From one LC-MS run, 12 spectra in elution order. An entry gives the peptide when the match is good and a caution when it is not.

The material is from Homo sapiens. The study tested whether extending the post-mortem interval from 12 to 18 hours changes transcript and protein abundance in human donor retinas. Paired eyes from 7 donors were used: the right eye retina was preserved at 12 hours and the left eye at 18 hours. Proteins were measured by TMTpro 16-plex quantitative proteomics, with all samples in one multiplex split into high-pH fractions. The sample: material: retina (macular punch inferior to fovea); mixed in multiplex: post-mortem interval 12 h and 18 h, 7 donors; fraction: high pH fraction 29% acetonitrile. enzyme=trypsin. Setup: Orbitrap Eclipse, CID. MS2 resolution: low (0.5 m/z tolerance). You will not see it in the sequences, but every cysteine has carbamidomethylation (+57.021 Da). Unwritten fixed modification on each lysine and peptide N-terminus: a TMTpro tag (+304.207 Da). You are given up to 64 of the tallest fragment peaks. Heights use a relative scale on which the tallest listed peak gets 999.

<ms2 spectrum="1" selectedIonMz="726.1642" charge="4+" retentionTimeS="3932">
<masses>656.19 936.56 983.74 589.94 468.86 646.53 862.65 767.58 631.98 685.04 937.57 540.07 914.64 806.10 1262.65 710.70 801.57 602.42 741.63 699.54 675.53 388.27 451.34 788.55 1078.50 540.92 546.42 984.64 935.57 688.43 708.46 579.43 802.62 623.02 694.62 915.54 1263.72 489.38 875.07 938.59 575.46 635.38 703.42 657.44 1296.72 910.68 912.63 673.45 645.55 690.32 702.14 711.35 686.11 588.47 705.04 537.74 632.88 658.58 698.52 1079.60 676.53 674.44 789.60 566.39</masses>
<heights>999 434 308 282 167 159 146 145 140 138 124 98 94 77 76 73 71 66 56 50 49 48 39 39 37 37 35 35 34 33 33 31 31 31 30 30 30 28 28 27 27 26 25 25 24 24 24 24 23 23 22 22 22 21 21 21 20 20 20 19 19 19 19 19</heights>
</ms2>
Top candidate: DFQQQQVLELKPMEQK
Est. probability: 0.99
Explained intensity: 42%
Bonds covered: 7 of 15
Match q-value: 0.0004
Species: Homo sapiens
Fragment matches:
y5 936.56
b11++ 983.74
b7++ 589.94
y5++ 468.86
b8++ 646.53
y9++ 862.65
b10++ 767.58
y6++ 685.04
y5 iso1 937.57
y8++ 806.10
y1 451.34
y3 708.46
y2 579.43

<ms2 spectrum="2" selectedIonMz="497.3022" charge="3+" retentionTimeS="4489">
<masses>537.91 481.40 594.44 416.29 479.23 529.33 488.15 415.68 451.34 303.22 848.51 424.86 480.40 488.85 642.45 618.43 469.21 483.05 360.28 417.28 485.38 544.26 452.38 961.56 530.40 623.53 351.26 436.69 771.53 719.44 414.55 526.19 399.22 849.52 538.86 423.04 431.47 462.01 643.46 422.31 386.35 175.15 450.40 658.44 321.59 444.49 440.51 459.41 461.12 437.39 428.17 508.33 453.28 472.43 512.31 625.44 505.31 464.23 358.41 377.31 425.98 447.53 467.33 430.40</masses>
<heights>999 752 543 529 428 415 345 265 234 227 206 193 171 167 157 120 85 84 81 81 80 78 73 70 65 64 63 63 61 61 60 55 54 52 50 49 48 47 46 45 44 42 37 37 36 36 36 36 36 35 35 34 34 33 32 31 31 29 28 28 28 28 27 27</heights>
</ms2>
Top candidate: AEITELILQR
Est. probability: 0.99
Explained intensity: 64%
Bonds covered: 8 of 9
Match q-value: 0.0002
Species: Homo sapiens
Fragment matches:
b7++ 537.91
b6++ 481.40
b8++ 594.44
y3 416.29
y4 529.33
b5-H2O++ 415.68
y2 303.22
b5 848.51
b5++ 424.86
y5 642.45
b3 618.43
b4++ 360.28
y3 iso1 417.28
b6 961.56
y4 iso1 530.40
y6 771.53
b4 719.44
y3-NH3 399.22
b5 iso1 849.52
y5 iso1 643.46
y6++ 386.35
y1 175.15
b9++ 658.44
y4-NH3 512.31
y5-NH3 625.44
b2 505.31

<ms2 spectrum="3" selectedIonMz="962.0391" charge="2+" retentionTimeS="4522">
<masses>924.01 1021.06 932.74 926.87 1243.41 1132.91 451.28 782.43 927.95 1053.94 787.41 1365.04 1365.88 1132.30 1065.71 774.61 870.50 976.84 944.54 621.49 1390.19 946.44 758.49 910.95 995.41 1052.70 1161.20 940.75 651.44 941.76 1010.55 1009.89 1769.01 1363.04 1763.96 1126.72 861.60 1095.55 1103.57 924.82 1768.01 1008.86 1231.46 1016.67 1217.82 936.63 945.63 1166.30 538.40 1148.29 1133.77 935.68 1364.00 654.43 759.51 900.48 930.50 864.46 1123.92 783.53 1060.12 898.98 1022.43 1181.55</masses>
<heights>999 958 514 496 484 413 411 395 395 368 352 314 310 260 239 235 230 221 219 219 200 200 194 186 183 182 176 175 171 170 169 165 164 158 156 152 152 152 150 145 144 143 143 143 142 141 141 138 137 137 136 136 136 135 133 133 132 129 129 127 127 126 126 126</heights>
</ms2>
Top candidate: YCIELSAQPVGLIR
Est. probability: 0.90
Explained intensity: 11%
Bonds covered: 4 of 13
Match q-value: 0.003
Species: Homo sapiens
Fragment matches:
y7 782.43
y10 1053.94
b4 870.50
b6-H2O 1052.70
y9 940.75
y6 654.43
y7 iso1 783.53

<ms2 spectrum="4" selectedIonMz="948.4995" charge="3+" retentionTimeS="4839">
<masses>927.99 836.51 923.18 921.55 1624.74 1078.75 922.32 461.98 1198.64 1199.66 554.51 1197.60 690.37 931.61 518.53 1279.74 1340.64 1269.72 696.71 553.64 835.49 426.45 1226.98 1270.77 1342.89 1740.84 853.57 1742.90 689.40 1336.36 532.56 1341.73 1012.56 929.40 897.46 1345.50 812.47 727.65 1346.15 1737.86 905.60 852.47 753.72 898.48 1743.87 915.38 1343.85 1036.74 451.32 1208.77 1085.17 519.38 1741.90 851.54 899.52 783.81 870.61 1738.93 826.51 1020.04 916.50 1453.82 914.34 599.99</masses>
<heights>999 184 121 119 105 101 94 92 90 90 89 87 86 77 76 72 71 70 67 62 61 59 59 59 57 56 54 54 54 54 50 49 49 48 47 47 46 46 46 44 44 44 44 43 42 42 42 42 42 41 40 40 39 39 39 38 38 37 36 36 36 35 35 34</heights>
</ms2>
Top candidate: ATM(+15.99)NLALAGDILAAGQDAHCQLLR
Est. probability: 0.90
Explained intensity: 11%
Bonds covered: 9 of 23
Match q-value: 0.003
Species: Homo sapiens
Fragment matches:
b6++ 461.98
y10 1197.60
y5 689.40
y8 1012.56
y7 897.46
y16 1737.86
b15++ 852.47
b5 851.54
y16 iso1 1738.93
y6 826.51

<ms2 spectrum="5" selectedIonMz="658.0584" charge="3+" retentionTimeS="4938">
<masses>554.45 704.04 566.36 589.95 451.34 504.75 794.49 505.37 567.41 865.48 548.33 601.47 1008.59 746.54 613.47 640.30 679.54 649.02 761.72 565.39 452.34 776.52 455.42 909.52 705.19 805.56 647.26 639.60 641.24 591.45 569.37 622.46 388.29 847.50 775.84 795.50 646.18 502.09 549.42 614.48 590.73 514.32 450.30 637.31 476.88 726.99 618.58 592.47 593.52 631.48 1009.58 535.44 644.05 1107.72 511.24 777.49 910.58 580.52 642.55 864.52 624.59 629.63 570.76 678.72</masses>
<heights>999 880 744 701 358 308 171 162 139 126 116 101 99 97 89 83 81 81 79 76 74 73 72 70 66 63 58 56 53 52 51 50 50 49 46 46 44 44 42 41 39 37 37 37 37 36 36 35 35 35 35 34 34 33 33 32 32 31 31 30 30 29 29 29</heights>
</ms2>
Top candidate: TQLVYVVADLDK
Est. probability: 0.99
Explained intensity: 70%
Bonds covered: 8 of 11
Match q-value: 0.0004
Species: Homo sapiens
Fragment matches:
b7++ 554.45
b10++ 704.04
y2 566.36
b8++ 589.95
y1 451.34
b6++ 504.75
y4 794.49
y2 iso1 567.41
y5 865.48
y2-H2O 548.33
b6 1008.59
b4 746.54
y3 679.54
y1 iso1 452.34
b5 909.52
y5-H2O 847.50
y4 iso1 795.50
b6 iso1 1009.58
b7 1107.72
b5 iso1 910.58

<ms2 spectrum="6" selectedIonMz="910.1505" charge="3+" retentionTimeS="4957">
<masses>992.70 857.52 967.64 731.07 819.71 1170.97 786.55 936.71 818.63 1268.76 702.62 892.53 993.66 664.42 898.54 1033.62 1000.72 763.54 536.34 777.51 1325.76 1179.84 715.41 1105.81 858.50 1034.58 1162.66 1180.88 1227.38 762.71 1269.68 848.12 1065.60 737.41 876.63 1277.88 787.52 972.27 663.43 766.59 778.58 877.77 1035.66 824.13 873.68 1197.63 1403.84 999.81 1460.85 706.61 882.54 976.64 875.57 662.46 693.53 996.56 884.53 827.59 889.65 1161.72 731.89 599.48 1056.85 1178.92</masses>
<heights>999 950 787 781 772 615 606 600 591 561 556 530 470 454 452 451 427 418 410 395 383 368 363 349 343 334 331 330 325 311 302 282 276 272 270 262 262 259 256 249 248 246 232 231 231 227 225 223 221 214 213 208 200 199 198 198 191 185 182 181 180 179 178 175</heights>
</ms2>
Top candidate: AGGPGAAAGPGEAGPGSGAGTVLQFLTR
Est. probability: 0.90
Explained intensity: 54%
Bonds covered: 15 of 27
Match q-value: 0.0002
Species: Homo sapiens
Fragment matches:
b8 857.52
b22-H2O++ 967.64
y15++ 731.07
b25++ 1170.97
b7 786.55
y20++ 936.71
b13 or b27-H2O++ 1268.76
y14++ 702.62
y5 664.42
y4 536.34
y6 777.51
b14 1325.76
b6 715.41
y10 1105.81
b8 iso1 858.50
y11 1162.66
b26++ 1227.38
b19++ 848.12
y7 or b20++ 876.63
b27++ 1277.88
b7 iso1 787.52
y21++ 972.27
b14++ 663.43
y16++ 766.59
y6 iso1 778.58
b12 1197.63
y14 1403.84
y15 1460.85
b22++ 976.64
y14-H2O++ 693.53
b25-H2O++ 1161.72
b12++ 599.48

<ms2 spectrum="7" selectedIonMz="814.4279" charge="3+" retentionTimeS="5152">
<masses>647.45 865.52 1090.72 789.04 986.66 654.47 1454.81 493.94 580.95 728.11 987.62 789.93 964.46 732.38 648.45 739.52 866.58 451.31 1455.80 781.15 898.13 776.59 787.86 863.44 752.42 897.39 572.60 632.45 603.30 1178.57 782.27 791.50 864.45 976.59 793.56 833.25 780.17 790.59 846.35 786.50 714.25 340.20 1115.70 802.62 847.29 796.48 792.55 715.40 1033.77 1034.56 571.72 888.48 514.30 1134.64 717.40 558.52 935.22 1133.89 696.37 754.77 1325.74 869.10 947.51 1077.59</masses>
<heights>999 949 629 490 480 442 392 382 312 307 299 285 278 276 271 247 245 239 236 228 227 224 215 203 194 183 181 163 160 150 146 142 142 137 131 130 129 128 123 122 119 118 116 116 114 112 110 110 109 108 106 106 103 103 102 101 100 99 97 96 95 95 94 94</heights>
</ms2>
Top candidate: GYNLLPSITDVTMENNLSR
Est. probability: 0.90
Explained intensity: 35%
Bonds covered: 8 of 18
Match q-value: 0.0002
Species: Homo sapiens
Fragment matches:
b5 865.52
b17++ 1090.72
y14++ 789.04
y10-H2O++ 580.95
y8 964.46
y6 732.38
b11++ 739.52
b5 iso1 866.58
b12-H2O++ 781.15
y7 863.44
b4 752.42
b9++ 632.45
y5 603.30
y10 1178.57
y7 iso1 864.45
y7-NH3 846.35

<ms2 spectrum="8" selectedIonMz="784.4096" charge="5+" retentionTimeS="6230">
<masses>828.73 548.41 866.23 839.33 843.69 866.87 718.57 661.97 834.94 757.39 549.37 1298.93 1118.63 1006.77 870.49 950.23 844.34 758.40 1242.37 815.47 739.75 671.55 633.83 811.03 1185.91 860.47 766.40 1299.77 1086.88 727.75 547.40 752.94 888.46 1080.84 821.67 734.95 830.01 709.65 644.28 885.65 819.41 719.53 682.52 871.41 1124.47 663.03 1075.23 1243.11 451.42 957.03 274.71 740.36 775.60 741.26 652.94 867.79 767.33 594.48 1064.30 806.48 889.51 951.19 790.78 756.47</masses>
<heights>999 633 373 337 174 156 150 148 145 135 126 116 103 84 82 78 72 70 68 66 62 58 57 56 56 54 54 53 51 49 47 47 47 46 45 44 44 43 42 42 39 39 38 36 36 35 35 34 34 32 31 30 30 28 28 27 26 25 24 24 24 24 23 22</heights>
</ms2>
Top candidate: VFVHGDDLSGFYQEIDENILPSDFGGTLPK
Est. probability: 0.90
Explained intensity: 23%
Bonds covered: 7 of 29
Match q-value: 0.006
Species: Homo sapiens
Fragment matches:
y2 548.41
y11++ 718.57
y10++ 661.97
y2 iso1 549.37
b20++ 1298.93
b15++ 1006.77
y5 819.41
y17++ 1075.23
y1 451.42

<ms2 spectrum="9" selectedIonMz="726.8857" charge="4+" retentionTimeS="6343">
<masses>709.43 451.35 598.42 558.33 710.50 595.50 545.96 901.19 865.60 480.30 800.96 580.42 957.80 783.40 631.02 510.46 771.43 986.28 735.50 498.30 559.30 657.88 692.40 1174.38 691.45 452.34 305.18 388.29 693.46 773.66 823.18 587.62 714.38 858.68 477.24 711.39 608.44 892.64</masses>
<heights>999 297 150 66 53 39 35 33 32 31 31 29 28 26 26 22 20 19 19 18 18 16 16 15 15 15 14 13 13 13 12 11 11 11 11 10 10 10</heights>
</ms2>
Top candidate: AEAWEGAAVAQDLLALGYGGVPGAASR
Est. probability: 0.60
Other contenders: other (prob. 0.40)
Fragment matches:
b9++ 595.50
b8++ 545.96
b15++ 901.19
b14++ 865.60
b16++ 957.80
b10++ 631.02
b7++ 510.46
y9 771.43

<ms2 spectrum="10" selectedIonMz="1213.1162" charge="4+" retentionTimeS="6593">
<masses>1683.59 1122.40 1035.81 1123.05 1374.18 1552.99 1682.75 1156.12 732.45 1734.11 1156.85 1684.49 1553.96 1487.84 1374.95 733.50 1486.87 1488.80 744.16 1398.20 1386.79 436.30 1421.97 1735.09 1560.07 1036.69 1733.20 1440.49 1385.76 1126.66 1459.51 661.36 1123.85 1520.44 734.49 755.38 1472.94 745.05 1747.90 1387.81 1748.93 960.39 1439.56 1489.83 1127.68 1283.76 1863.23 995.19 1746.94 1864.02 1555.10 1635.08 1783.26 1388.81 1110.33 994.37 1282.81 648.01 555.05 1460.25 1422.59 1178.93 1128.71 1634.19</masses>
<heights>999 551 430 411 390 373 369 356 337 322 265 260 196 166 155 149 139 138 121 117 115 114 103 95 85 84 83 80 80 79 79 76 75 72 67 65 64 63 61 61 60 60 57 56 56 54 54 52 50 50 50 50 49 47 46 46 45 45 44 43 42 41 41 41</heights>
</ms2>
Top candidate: MPQAPPSLCVTPYPEPSECSWKDPEAEAALELALSITR
Est. probability: 0.90
Explained intensity: 20%
Bonds covered: 7 of 37
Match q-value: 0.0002
Species: Homo sapiens
Fragment matches:
y27++ or b24++ 1682.75
b4 732.45
b4 iso1 733.50
y14 or b11 1486.87
y14++ or b11++ 744.16
b1 436.30
y28++ 1733.20
b10 1385.76
b8 1126.66
b3 661.36
y7-H2O 755.38
y23++ 1439.56
b8 iso1 1127.68
y20++ 1282.81

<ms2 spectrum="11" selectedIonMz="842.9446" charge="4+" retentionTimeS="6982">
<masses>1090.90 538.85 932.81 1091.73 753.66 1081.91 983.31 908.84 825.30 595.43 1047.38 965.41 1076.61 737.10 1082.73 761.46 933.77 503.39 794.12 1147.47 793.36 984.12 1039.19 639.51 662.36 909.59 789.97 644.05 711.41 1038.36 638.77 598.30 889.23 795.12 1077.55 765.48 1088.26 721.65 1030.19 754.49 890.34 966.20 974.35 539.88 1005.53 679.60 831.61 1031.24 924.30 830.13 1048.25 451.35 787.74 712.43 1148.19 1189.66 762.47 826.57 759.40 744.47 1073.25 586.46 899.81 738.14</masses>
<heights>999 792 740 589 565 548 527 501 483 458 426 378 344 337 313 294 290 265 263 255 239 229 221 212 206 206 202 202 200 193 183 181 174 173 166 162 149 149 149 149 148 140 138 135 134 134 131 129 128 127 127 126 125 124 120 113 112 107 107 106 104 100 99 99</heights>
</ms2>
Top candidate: VEEVEDAISQTSQTLQLLIEHDPVSQR
Est. probability: 0.90
Explained intensity: 32%
Bonds covered: 11 of 26
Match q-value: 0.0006
Species: Homo sapiens
Fragment matches:
y19++ 1090.90
y16++ 932.81
y17++ 983.31
y14++ 825.30
y18++ 1047.38
b7 1076.61
b4 761.46
y20++ 1147.47
b3 662.36
y15++ 889.23
b7 iso1 1077.55
b6 1005.53
b8 1189.66
b4 iso1 762.47
y5 586.46

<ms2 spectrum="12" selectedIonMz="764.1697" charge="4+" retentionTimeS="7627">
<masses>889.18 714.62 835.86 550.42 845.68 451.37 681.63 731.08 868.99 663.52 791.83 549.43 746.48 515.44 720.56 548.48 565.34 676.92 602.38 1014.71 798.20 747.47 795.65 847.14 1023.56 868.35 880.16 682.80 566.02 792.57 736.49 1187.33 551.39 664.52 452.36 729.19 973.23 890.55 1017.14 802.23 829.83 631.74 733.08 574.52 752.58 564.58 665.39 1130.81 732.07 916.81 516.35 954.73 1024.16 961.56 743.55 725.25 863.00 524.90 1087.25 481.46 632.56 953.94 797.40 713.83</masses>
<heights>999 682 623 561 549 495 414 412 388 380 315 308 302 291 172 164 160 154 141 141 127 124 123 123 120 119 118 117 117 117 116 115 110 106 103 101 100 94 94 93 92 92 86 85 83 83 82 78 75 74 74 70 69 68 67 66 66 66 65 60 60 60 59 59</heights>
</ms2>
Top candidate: NWWVASVDVVENEEASASIIVK
Est. probability: 0.90
Explained intensity: 23%
Bonds covered: 10 of 21
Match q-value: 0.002
Species: Homo sapiens
Fragment matches:
y2 550.42
y1 451.37
y3 663.52
b11++ 795.65
y13++ 847.14
b19-H2O++ 1187.33
y2 iso1 551.39
y3 iso1 664.52
y1 iso1 452.36
b4 890.55
b15++ 1017.14
y11++ 733.08
b5 961.56
b17-H2O++ 1087.25
y15++ 953.94
y12++ 797.40